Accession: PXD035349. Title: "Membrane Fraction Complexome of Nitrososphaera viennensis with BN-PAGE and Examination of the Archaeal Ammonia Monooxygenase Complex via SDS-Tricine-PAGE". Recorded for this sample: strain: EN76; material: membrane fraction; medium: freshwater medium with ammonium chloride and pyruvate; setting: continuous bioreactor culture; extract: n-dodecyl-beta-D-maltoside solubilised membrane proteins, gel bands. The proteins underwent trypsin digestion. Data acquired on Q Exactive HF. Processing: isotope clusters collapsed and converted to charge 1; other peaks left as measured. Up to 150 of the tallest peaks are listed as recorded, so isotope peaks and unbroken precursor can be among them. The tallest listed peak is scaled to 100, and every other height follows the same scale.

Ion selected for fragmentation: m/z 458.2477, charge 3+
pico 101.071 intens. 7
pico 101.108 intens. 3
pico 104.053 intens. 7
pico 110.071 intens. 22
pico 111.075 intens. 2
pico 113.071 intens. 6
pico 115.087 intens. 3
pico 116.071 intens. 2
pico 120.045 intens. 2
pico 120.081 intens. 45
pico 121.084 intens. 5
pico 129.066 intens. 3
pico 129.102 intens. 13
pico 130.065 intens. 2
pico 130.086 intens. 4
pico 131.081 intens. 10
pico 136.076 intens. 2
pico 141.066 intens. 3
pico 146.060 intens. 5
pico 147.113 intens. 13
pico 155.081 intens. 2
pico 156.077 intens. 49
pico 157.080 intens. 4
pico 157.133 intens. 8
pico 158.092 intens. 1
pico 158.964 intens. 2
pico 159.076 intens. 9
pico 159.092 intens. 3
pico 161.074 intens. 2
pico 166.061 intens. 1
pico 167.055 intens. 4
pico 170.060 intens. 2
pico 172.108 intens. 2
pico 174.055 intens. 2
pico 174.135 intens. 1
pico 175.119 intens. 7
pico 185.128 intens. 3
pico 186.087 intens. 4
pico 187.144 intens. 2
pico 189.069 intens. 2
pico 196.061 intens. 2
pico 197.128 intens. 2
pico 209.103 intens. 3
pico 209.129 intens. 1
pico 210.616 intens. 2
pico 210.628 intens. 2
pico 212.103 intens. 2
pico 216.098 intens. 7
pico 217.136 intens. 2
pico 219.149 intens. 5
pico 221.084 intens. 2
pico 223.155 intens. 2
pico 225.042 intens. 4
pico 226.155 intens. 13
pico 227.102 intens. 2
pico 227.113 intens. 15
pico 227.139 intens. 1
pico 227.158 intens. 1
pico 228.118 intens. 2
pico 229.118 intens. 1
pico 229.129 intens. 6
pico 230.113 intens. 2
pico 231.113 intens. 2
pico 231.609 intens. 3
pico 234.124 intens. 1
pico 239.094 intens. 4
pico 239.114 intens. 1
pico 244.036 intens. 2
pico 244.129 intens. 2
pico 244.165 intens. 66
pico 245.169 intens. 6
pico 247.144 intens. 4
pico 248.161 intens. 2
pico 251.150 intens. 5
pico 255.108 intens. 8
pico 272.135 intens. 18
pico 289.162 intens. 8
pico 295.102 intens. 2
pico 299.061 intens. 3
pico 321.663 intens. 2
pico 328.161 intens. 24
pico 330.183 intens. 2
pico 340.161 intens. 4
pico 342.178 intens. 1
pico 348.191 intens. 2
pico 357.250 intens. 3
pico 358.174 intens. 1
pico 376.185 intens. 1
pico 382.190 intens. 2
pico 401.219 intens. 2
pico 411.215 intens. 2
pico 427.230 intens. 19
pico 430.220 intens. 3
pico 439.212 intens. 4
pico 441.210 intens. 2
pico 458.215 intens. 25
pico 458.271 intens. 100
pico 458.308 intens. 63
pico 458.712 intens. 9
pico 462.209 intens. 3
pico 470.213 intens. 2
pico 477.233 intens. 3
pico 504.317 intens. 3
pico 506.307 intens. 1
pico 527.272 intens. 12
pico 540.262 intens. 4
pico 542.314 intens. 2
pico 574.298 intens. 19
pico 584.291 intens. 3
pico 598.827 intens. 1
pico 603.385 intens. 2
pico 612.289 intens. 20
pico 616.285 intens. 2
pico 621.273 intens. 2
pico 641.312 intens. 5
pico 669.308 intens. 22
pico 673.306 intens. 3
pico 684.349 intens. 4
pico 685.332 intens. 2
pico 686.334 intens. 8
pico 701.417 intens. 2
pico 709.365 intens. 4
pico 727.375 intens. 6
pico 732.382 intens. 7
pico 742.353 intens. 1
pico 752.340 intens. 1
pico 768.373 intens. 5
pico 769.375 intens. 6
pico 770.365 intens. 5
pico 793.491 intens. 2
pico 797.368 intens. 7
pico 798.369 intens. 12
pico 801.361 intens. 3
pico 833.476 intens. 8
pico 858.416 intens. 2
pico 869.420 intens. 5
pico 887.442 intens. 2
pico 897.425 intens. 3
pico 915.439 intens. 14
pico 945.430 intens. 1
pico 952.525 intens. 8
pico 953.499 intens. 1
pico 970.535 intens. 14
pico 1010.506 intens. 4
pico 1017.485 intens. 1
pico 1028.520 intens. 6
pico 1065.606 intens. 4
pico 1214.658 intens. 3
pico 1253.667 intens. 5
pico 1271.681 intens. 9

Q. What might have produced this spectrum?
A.
1) TGMLHTEVFIPK | almost certain, 99%

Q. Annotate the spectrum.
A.
  147.11 y1 +K
  244.17 y2 +P
  357.25 y3 +I
  504.32 y4 +F
  603.39 y5 +V
  833.48 y7 +TE
  970.54 y8 +H
  542.31 y9++ +L
  1214.66 y10 +M
  1271.68 y11 +G
  159.08 b2 +TG
  540.26 b5 +MLH
  641.31 b6 +T
  869.42 b8 +EV
  129.10 y1-H2O
  130.09 y1-NH3
  226.16 y2-H2O
  227.14 y2-NH3
  952.53 y8-H2O
  1065.61 y9-H2O
  598.83 y10-H2O++
  1253.67 y11-H2O
  141.07 b2-H2O
  752.34 b7-H2O
  131.08 a2
  358.17 internal EVF-H2O
  376.19 internal EVF
  382.19 internal MLH
  439.21 internal GMLH
  477.23 internal TEVF
  101.11 imm(K)
  104.05 imm(M)
  110.07 imm(H)
  120.08 imm(F)
  111.08 imm(H) M+1
  121.08 imm(F) M+1
  245.17 y2 M+1